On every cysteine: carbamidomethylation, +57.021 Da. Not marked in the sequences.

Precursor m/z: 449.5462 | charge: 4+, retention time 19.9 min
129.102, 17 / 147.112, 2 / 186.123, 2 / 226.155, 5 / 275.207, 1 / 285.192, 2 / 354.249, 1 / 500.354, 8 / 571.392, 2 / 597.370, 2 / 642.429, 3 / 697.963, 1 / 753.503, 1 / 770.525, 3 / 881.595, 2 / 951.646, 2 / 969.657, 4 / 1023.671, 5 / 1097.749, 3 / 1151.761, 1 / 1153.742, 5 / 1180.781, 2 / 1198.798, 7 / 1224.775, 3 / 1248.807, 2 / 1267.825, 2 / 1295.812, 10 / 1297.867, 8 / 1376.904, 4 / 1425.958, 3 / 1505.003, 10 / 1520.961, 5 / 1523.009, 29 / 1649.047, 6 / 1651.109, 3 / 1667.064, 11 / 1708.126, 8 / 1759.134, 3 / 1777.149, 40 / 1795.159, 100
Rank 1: SGKPKVTKAKKAAPKKK
Conf.: high, 99%
Next best: n/a
Molecular formula: C81H151N25O20; Calculated monoisotopic mass: 1794.1567 Da; Mass error: -0.6 ppm; Intensity explained: 76%; Cleavages seen: 14 of 16; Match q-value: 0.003; Protein match: Histone H1.3 (H1-3, P16402); Taxon: Homo sapiens; Observed mass: 1794.156 Da
Fragment matches: 129.102 y(1)-H2O | 147.112 y(1) | 275.207 y(2) | 354.249 internal KPK | 500.354 y(4) | 571.392 y(5) | 597.370 b(6) | 642.429 y(6) | 753.503 y(7)-NH3 | 770.525 y(7) | 881.595 y(8)-NH3 | 969.657 y(9) | 1097.749 y(10) | 1153.742 b(11) | 1180.781 y(11)-H2O | 1198.798 y(11) | 1224.775 b(12) | 1267.825 a(13) | 1295.812 b(13) | 1297.867 y(12) | 1425.958 y(13) | 1505.003 y(14)-H2O | 1520.961 b(15) | 1523.009 y(14) | 1649.047 b(16) | 1651.109 y(15) | 1708.126 y(16) | 1795.159 prec

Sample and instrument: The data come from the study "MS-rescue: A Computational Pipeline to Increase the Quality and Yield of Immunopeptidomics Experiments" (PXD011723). Sample organism: Homo sapiens. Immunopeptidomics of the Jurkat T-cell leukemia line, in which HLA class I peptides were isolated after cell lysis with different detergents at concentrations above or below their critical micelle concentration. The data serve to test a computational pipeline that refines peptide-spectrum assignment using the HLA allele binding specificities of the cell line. Sample conditions: strain: Jurkat; material: cells; health: T-cell acute lymphoblastic leukemia; treatment: lysis with sodium deoxycholate; dose: 0.25% (w/v); extract: HLA class I immunoprecipitation (W6/32); fraction: pooled even fractions. Which protease was used? None; the peptides were measured undigested. Note that the instrument was Orbitrap Fusion Lumos.